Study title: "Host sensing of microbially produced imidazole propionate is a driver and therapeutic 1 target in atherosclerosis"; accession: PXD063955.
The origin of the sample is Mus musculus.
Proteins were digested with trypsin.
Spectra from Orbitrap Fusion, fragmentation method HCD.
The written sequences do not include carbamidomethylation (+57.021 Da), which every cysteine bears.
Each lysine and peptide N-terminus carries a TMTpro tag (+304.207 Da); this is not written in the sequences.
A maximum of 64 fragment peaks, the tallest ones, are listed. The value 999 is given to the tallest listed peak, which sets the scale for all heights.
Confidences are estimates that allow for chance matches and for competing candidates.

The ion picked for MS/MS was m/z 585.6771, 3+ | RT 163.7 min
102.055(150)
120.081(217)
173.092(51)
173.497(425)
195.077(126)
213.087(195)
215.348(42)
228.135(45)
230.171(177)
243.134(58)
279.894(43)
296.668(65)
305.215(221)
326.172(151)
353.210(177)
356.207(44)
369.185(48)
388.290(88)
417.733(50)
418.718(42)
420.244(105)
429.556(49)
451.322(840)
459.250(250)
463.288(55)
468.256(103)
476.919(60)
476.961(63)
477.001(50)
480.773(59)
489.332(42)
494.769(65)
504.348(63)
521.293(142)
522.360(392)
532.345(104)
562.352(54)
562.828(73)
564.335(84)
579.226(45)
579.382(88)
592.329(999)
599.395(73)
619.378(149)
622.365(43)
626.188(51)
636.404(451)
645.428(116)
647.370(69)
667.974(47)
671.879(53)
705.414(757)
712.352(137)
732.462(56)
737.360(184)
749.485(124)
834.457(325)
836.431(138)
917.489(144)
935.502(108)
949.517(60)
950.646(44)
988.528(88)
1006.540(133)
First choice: DTALETALNAK [0.99]
Calculated mass: 1754.0071 Da; Mass error: +1.3 ppm; Measured neutral mass: 1754.009 Da; Order taken from the database: none
Labelled peaks: 451.322 -> y1; 522.360 -> y2; 636.404 -> y3; 749.485 -> y4; 420.244 -> b1; 521.293 -> b2; 592.329 -> b3; 705.414 -> b4; 834.457 -> b5; 935.502 -> b6; 1006.540 -> b7; 504.348 -> y2-H2O; 619.378 -> y3-NH3; 732.462 -> y4-NH3; 917.489 -> b6-H2O; 988.528 -> b7-H2O; 564.335 -> a3; 173.092 -> internal TA; 228.135 -> internal LN; 243.134 -> internal LE; 102.055 -> immonium E; 305.215 -> cleaved tag